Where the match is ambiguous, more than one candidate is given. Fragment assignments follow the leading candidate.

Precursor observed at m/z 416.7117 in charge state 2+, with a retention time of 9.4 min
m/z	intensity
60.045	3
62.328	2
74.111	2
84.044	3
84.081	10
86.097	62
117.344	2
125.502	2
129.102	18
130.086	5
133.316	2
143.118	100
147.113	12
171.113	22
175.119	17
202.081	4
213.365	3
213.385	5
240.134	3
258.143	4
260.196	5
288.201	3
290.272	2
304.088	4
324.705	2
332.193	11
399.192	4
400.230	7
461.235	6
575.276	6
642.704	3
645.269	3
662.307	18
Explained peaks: 147.11 = y1 | 332.19 = y3 | 461.24 = y4 | 575.28 = y5 | 662.31 = y6 | 171.11 = b2 | 258.14 = b3 | 129.10 = y1-H2O | 130.09 = y1-NH3 | 240.13 = b3-H2O | 143.12 = a2 | 202.08 = internal SN | 60.05 = imm. S | 84.04 = imm. E-H2O | 84.08 = imm. K-NH3 | 86.10 = imm. L/I
Putative peptide: GLSNEGQK (prob. 0.99)
Modifications: none; Formula: C33H57N11O14; Theoretical neutral mass: 831.4086 Da; Precursor mass error: +0.2 ppm; Backbone bonds with an ion: 5 of 7; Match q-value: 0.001

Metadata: Sample from Maribacter sp. MAR_2009_72. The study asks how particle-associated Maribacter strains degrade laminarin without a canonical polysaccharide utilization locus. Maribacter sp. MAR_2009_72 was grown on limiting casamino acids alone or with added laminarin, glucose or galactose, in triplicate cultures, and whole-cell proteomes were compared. Sample details: strain: MAR_2009_72 (DSM 29384); material: cells; medium: HaHa_100V with 0.3 g/L casamino acids; treatment: galactose; dose: 2 g/L; time: harvest at OD600 0.25. Peptides were produced with trypsin as the protease. Which instrument and fragmentation? Q Exactive HF and HCD.